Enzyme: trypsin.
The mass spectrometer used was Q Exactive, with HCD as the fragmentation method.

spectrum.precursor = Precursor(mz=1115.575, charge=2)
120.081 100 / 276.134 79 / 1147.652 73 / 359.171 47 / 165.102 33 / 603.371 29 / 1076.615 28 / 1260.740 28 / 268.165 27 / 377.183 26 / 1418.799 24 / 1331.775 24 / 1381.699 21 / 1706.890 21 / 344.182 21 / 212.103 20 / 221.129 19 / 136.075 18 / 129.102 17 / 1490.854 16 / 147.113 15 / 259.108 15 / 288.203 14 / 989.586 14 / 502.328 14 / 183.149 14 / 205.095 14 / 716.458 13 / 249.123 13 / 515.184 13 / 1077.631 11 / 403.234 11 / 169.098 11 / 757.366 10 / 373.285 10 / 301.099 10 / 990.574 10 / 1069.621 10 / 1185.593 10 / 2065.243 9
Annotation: y1 147.113 | y3 373.285 | y4 502.328 | y5 603.371 | y6 716.458 | y9 989.586 | y10 1076.615 | y11 1147.652 | y12 1260.740 | y13 1331.775 | y14 1418.799 | y17 1706.890 | b2 276.134 | b3 377.183 | y1-H2O 129.102 | b2-NH3 259.108 | b3-H2O 359.171 | int. FG 205.095 | int. TF-CO 221.129 | int. TF 249.123 | int. LTE 344.182 | imm(F) 120.081
Suggested sequence: FQTFGC[Carbamidomethyl]ASAIASSSVLTELLK (confidence 99%)
Mods: carbamidomethylation on C6
Elemental formula: C99H160N24O32S
Matched intensity: 71%
Neutral mass: 2229.135 Da